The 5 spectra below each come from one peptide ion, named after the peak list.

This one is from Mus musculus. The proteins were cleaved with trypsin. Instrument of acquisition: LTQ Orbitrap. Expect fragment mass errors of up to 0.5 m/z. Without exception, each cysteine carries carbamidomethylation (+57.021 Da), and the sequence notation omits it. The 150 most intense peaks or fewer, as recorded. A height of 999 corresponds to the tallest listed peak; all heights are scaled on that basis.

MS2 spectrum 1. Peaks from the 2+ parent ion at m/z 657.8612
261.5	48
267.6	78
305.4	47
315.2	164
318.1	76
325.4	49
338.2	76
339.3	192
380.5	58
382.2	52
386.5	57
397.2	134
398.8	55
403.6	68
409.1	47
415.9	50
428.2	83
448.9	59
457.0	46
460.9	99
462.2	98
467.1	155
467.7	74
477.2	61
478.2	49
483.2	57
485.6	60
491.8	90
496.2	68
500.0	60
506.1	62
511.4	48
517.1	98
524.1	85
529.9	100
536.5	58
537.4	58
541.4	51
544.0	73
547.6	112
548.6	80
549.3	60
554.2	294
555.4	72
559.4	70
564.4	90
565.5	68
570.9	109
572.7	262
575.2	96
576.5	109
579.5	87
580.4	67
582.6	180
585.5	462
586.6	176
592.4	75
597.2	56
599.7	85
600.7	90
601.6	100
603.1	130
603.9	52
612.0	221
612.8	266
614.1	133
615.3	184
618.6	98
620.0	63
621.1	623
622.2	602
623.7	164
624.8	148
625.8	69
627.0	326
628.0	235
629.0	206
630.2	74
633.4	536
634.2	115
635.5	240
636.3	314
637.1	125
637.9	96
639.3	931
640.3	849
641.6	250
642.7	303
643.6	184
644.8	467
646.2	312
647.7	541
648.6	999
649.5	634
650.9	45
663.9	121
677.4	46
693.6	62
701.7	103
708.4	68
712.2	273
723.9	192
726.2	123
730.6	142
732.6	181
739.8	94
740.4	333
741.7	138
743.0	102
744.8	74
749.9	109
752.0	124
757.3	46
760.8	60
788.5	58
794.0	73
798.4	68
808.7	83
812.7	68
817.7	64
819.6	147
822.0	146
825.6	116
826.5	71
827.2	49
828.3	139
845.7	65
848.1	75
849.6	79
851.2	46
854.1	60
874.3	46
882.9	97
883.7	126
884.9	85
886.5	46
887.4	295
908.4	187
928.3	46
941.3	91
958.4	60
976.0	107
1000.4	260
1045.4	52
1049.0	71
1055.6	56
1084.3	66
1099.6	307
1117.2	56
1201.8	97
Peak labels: 339.3 [y3], 554.2 [y5], 740.4 [y7], 887.4 [y8], 1000.4 [y9], 1099.6 [y10], 315.2 [b3], 428.2 [b4], 575.2 [b5], 636.3 [y6-NH3], 958.4 [b9-H2O], 1045.4 [b10-H2O], 648.6 [precursor-H2O 2+], 555.4 [y5 isotope]
Interpretation: SQVLFSVSQSAR[+6.0201]
Assignment confidence: confident
PTMs: a heavy SILAC label on R12; Theoretical neutral mass: 1313.7035 Da; Organism: Mus musculus

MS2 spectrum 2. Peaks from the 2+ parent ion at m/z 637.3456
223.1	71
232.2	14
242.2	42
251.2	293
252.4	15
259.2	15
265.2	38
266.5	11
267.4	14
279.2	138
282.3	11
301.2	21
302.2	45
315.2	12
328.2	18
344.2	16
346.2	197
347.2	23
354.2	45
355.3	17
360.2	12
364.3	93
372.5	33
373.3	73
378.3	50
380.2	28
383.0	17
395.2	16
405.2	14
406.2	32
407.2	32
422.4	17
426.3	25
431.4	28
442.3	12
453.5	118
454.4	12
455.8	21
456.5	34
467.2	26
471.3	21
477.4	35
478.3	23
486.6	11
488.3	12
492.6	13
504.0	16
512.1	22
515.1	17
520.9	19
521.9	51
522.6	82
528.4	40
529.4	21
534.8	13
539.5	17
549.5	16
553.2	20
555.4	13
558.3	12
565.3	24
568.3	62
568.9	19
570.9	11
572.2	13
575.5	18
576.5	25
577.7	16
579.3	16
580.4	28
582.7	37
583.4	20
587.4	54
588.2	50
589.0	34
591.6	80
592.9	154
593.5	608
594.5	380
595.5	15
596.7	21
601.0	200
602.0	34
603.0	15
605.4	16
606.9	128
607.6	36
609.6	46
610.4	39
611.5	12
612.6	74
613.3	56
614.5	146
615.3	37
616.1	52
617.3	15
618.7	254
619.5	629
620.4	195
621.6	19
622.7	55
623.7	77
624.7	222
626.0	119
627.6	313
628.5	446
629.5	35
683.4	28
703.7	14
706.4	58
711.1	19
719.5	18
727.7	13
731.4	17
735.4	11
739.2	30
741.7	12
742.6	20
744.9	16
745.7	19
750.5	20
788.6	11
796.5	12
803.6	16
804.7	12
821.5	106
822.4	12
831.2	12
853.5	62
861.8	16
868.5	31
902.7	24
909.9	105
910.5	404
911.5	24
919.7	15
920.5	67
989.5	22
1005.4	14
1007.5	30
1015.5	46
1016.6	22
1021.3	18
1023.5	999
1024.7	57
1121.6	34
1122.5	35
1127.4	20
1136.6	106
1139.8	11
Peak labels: 354.2 [y3], 453.5 [y4], 568.3 [y5], 683.4 [y6], 853.5 [y8], 910.5 [y9], 1023.5 [y10], 1136.6 [y11], 251.2 [b2], 364.3 [b3], 706.4 [b7], 821.5 [b8], 920.5 [b9], 1007.5 [b10], 1121.6 [b11], 346.2 [b3-H2O], 902.7 [b9-H2O], 989.5 [b10-H2O], 628.5 [precursor-H2O 2+], 454.4 [y4 isotope], 822.4 [b8 isotope], 911.5 [y9 isotope]
Interpretation: HLIGGLDDVSNK[+6.0201]
Assignment confidence: confident
PTMs: a heavy SILAC label on K12; Theoretical neutral mass: 1272.6769 Da; Organism: Mus musculus

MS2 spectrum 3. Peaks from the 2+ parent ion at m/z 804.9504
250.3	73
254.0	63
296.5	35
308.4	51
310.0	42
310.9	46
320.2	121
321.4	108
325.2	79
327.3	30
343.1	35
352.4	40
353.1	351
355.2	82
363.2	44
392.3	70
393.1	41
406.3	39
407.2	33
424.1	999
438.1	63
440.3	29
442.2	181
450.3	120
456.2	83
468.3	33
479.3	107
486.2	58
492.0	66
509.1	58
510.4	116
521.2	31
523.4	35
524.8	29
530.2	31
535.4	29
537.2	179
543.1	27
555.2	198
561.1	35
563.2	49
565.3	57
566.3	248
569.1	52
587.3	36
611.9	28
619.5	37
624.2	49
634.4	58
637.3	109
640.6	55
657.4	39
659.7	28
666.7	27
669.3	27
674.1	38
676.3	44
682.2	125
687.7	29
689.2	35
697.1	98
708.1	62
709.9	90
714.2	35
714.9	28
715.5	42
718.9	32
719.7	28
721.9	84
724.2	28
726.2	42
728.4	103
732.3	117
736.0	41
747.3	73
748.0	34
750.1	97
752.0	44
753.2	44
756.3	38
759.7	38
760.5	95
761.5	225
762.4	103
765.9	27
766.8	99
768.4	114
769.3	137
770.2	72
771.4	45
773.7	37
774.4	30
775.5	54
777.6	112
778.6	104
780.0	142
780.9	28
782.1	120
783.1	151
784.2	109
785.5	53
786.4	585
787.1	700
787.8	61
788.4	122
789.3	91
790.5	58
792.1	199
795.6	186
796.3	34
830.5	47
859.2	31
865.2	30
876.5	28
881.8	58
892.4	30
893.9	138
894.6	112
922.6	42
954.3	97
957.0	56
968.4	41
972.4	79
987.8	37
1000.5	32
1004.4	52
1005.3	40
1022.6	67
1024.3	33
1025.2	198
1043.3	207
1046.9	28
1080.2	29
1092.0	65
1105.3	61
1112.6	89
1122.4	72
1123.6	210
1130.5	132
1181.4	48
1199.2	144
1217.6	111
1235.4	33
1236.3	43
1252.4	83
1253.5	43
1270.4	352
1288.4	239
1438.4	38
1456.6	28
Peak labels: 392.3 [y4], 479.3 [y5], 566.3 [y6], 637.3 [y7], 750.1 [y8], 894.6 [y10], 1022.6 [y11], 1123.6 [y12], 769.3 [y16 2+], 486.2 [b5], 587.3 [b6], 859.2 [b9], 972.4 [b10], 1043.3 [b11], 1130.5 [b12], 1217.6 [b13], 1288.4 [b14], 1456.6 [b16], 732.3 [y8-H2O], 1004.4 [y11-H2O], 355.2 [b4-H2O], 468.3 [b5-H2O], 569.1 [b6-H2O], 697.1 [b7-H2O], 954.3 [b10-H2O], 1112.6 [b12-H2O], 1270.4 [b14-H2O]
Interpretation: ATSLLTQSGLASSAPAK[+6.0201]
Assignment confidence: confident
PTMs: a heavy SILAC label on K17; Theoretical neutral mass: 1607.8826 Da; Organism: Mus musculus

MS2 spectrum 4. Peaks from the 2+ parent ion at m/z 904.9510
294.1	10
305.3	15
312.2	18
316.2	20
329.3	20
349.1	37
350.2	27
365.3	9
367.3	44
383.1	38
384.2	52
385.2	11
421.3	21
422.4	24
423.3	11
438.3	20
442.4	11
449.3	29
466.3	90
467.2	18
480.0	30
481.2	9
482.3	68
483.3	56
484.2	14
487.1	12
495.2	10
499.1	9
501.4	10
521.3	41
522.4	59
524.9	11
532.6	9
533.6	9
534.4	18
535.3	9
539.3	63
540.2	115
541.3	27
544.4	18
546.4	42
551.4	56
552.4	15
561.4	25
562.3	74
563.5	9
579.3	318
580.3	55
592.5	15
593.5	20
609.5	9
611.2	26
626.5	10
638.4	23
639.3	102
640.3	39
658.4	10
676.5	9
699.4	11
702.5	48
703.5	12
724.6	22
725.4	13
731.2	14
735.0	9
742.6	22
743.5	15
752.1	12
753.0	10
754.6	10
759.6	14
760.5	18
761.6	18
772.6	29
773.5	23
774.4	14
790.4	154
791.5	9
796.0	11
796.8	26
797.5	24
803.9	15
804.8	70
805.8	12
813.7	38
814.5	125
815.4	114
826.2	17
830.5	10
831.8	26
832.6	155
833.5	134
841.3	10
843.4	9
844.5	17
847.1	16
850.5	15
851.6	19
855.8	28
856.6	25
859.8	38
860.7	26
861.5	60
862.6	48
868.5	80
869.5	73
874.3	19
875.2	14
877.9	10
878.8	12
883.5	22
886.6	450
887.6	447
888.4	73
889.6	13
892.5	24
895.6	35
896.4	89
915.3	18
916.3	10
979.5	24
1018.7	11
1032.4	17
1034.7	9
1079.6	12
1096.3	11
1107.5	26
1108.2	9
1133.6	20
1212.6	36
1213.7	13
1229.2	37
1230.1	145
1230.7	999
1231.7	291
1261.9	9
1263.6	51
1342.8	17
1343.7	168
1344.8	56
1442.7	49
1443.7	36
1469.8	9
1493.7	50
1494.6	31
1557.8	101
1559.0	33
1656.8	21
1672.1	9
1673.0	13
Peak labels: 546.4 [y4], 702.5 [y6], 1133.6 [y10], 1230.7 [y11], 1343.7 [y12], 1442.7 [y13], 1557.8 [y14], 367.3 [b3], 466.3 [b4], 579.3 [b5], 979.5 [b9], 1107.5 [b10], 1263.6 [b12], 1493.7 [b14], 1656.8 [b15], 883.5 [y8-H2O], 1212.6 [y11-H2O], 349.1 [b3-H2O], 449.3 [b4-NH3], 561.4 [b5-H2O], 562.3 [b5-NH3], 438.3 [a4], 551.4 [a5], 467.2 [b4 isotope], 563.5 [b5-NH3 isotope], 580.3 [b5 isotope], 703.5 [y6 isotope], 1213.7 [y11-H2O isotope], 1231.7 [y11 isotope], 1344.8 [y12 isotope], 1443.7 [y13 isotope], 1494.6 [b14 isotope]
Interpretation: HNDVIPTMAQGVTEYK[+6.0201]
Assignment confidence: confident
PTMs: a heavy SILAC label on K16; Theoretical neutral mass: 1807.8870 Da; Organism: Mus musculus

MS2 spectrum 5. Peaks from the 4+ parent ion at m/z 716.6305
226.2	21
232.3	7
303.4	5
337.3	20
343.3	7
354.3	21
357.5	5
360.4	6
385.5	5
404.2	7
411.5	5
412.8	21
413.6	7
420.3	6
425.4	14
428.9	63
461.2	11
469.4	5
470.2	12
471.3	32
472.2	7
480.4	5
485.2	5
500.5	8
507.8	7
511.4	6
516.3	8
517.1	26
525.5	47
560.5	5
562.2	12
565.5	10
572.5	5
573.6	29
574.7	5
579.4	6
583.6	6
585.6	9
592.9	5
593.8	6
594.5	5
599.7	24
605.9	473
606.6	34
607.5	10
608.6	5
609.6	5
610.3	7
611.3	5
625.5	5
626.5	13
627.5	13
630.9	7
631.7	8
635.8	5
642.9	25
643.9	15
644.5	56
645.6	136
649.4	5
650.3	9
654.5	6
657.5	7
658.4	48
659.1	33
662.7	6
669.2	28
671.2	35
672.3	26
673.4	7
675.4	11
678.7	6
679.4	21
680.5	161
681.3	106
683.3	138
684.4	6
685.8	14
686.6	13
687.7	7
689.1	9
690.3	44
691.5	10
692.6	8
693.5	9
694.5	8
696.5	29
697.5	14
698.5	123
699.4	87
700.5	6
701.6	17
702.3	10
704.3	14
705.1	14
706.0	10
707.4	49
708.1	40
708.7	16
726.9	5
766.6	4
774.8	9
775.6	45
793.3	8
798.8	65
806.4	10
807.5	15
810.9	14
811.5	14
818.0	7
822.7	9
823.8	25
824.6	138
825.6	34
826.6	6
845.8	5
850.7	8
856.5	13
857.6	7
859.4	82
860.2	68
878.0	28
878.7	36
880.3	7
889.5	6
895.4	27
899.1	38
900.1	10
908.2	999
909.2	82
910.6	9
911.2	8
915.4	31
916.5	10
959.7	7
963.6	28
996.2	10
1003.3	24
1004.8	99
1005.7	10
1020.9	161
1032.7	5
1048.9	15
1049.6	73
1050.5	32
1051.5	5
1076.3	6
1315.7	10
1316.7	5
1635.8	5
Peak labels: 428.9 [y7 2+], 859.4 [y15 2+], 908.2 [y16 2+], 605.9 [y16 3+], 1020.9 [y18 2+], 471.3 [b5], 696.5 [b7], 824.6 [b8], 412.8 [b8 2+], 1049.6 [b10], 525.5 [b10 2+], 823.8 [b16 2+], 1004.8 [b19 2+], 679.4 [b7-NH3], 472.2 [b5 isotope], 697.5 [b7 isotope], 825.6 [b8 isotope], 1050.5 [b10 isotope]
Interpretation: K[+6.0201]PPAAPQQPQPPAPHPPQHPQNQAHR[+6.0201]
Assignment confidence: confident
PTMs: a heavy SILAC label on K1 and a heavy SILAC label on R26; Theoretical neutral mass: 2862.4941 Da; Organism: Mus musculus